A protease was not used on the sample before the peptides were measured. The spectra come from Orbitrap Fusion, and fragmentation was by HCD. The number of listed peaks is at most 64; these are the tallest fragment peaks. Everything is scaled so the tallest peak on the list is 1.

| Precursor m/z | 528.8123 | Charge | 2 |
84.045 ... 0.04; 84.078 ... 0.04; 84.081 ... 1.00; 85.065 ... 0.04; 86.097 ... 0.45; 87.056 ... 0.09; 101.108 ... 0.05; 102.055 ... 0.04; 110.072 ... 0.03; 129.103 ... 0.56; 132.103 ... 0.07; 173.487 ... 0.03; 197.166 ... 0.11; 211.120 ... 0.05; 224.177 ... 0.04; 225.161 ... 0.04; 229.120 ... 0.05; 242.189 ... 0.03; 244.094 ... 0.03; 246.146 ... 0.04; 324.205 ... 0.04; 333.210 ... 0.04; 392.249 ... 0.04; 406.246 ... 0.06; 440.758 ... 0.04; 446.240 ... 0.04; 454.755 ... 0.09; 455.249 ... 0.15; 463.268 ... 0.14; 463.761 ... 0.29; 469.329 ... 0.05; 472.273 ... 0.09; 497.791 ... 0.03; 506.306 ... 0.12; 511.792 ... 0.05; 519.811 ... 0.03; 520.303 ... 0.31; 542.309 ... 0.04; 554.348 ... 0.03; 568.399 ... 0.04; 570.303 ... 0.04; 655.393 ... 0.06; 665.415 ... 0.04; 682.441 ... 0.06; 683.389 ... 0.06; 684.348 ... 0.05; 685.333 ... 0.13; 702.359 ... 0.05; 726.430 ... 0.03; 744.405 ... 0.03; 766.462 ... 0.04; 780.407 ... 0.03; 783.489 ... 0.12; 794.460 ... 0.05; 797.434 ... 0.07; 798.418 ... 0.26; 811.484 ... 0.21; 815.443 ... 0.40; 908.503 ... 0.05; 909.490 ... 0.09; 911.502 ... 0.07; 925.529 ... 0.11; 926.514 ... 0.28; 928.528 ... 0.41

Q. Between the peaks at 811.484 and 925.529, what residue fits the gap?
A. The separation is 114.045, consistent with asparagine (N) at residue mass 114.043.

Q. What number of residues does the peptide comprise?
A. The peptide is 9 residues long.

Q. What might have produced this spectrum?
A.
* KLARVNENL, probability 0.99

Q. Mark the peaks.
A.
84.045 → immonium E-H2O
84.081 → immonium K-NH3
86.097 → immonium L/I
87.056 → immonium N
101.108 → a1
102.055 → immonium E
132.103 → y1
224.177 → b2-H2O
225.161 → b2-NH3
229.120 → y2-NH3
242.189 → b2
244.094 → internal NE
246.146 → y2
333.210 → b6-NH3++
406.246 → b7++
454.755 → b8-NH3++
463.268 → b8++
469.329 → b4
519.811 → p-H2O++
520.303 → p-NH3++
568.399 → b5
665.415 → b6-NH3
682.441 → b6
744.405 → y6
783.489 → a7
794.460 → b7-NH3
797.434 → y7-H2O
798.418 → y7-NH3
811.484 → b7
815.443 → y7
908.503 → b8-NH3
911.502 → y8-NH3
925.529 → b8
928.528 → y8

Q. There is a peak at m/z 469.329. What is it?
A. The ion at m/z 469.329 is b4, corresponding to the first 4 residues (KLAR), charge 1+.

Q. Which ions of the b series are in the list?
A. b2, b4, b5, b6, b7 and b8.

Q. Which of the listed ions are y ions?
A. y1, y2, y6, y7 and y8.